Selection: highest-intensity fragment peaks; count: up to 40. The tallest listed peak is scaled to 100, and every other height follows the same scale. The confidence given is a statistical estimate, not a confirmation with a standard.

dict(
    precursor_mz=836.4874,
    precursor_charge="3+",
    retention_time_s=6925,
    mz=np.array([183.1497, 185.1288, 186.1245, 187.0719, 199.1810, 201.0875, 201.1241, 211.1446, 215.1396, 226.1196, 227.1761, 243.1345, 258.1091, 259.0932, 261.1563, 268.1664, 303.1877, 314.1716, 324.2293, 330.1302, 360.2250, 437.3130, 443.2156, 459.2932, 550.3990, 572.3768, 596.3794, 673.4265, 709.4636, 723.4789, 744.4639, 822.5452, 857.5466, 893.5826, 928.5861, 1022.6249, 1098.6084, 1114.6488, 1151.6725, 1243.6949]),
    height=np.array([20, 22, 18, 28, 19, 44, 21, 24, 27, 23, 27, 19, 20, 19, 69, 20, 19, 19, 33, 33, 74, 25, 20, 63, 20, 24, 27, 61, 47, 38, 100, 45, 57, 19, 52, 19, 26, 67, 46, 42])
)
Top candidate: SGK[Methyl]PLLIVAEEVE[Methyl]GEALATLVVNK [30%]; or SGK[Methyl]PLLIVAEE[Methyl]VEGEALATLVVNK [15%]
The fragments leave the site open.
Annotation, assuming the first:
261.1563,y2
360.2250,y3
459.2932,y4
572.3768,y5
673.4265,y6
744.4639,y7
857.5466,y8
928.5861,y9
1114.6488,y11
723.4789,b7
822.5452,b8
893.5826,b9
1022.6249,b10
1151.6725,b11
183.1497,internal PL-CO
185.1288,internal AL
187.0719,internal GE
199.1810,internal LL-CO
201.0875,internal AE
211.1446,internal PL
215.1396,internal TL
227.1761,internal LL
243.1345,internal VE[Methyl]
258.1091,internal GEA
259.0932,internal EE
314.1716,internal EAL
324.2293,internal PLL
330.1302,internal AEE
437.3130,internal PLLI

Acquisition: The protease used was trypsin. Run on Q Exactive HF, fragmented with HCD.